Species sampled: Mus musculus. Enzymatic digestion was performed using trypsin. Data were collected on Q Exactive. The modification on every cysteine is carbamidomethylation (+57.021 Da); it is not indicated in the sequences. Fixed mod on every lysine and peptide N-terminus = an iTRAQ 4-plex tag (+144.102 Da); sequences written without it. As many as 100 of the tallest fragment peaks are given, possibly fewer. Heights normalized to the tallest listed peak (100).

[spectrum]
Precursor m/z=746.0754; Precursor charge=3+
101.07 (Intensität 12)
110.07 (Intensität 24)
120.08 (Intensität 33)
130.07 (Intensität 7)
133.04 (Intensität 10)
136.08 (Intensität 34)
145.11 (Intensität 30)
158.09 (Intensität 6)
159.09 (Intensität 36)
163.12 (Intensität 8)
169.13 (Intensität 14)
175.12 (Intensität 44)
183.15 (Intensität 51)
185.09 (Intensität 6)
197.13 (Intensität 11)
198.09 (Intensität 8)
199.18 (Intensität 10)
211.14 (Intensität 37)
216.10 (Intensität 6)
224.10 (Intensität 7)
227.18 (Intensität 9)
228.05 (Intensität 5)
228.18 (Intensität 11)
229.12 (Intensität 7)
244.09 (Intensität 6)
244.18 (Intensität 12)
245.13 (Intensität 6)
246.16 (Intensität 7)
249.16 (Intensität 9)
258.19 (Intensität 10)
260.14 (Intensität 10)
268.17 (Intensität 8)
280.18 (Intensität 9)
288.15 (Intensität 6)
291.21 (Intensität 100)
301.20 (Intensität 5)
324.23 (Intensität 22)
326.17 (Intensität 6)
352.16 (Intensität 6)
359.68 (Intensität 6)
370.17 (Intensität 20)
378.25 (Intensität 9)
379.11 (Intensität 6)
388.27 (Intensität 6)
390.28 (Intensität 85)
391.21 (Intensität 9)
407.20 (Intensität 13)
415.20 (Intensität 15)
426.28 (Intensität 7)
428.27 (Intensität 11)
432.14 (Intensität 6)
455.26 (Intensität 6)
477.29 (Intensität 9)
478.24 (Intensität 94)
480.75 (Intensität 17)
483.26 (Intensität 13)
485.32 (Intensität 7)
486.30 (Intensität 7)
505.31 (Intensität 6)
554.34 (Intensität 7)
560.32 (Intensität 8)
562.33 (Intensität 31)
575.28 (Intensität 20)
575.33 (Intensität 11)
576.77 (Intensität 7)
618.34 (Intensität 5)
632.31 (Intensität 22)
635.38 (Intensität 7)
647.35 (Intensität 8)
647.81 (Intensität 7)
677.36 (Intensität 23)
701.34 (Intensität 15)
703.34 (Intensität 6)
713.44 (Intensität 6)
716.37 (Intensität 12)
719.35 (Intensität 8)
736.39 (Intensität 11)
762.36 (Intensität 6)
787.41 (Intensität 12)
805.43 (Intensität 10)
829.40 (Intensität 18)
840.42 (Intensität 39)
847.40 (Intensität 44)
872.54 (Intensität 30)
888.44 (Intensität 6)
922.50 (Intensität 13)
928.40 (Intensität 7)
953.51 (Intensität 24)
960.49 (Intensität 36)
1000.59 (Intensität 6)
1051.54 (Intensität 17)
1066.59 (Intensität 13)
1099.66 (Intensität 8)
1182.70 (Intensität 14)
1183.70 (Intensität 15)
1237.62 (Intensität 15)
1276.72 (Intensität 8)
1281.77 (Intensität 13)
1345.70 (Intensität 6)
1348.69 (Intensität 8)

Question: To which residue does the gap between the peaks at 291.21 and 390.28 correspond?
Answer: Here the gap is 99.07, a match for valine (V) with its residue mass of 99.07.

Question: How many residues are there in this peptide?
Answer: It contains 18 residues.

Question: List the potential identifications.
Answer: {"DFAPGSQLPILLYDGDVK": "99%"}

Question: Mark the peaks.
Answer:
m/z 101.07: Q immonium
m/z 120.08: F immonium
m/z 136.08: Y immonium
m/z 145.11: intact tag
m/z 183.15: int LP-CO
m/z 198.09: int SQ-H2O
m/z 199.18: int IL-CO
m/z 211.14: int LP
m/z 216.10: int SQ
m/z 227.18: int IL
m/z 260.14: b1
m/z 291.21: y1
m/z 324.23: int LPI
m/z 370.17: int PGSQ
m/z 390.28: y2
m/z 407.20: b2
m/z 478.24: b3
m/z 483.26: int PGSQL
m/z 505.31: y3
m/z 562.33: y4
m/z 632.31: b5
m/z 677.36: y5
m/z 701.34: b6-H2O
m/z 719.35: b6
m/z 829.40: b7-H2O
m/z 840.42: y6
m/z 847.40: b7
m/z 953.51: y7
m/z 960.49: b8
m/z 1066.59: y8
m/z 1276.72: y10

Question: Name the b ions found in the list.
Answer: b1, b2, b3, b5, b6, b7 and b8.

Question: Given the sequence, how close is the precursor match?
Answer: The deviation from the calculated m/z of 746.0750 is +0.6 ppm.